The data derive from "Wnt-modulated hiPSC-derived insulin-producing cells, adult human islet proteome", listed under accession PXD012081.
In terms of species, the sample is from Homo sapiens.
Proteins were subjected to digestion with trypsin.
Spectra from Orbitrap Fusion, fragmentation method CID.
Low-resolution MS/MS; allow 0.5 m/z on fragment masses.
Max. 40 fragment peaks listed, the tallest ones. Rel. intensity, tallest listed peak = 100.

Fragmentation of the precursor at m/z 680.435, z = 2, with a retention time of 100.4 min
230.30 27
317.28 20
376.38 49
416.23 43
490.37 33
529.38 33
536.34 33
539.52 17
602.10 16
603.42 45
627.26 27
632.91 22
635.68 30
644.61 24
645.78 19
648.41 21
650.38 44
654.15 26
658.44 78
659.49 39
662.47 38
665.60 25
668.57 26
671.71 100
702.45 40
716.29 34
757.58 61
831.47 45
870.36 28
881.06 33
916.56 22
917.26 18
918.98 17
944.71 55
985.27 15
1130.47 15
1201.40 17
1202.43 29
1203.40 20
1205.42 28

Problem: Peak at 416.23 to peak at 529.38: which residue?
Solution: Between the peaks lies a gap of 113.15, matching leucine or isoleucine (L/I), for which the residue mass is 113.08.

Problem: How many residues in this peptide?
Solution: Number of residues: 8.

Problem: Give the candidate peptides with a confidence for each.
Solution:
  (+229.16)-SVIEVINK(+229.16) [probable]

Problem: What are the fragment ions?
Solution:
* 317.28 = b1
* 376.38 = y1
* 416.23 = b2
* 490.37 = y2
* 529.38 = b3
* 603.42 = y3
* 658.44 = b4
* 659.49 = b4 iso1
* 671.71 = prec-H2O²⁺
* 702.45 = y4
* 757.58 = b5
* 831.47 = y5
* 870.36 = b6
* 944.71 = y6

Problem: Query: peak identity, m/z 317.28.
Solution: Ion b1 is the peak at m/z 317.28: the first residue (S), charge 1+.

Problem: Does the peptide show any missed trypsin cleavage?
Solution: Missed sites: 0.

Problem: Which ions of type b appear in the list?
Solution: b1, b2, b3, b4, b5 and b6.

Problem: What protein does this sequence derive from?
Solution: Inactive phospholipase C-like protein 1 (PLCL1, Q15111), residues 470 to 477.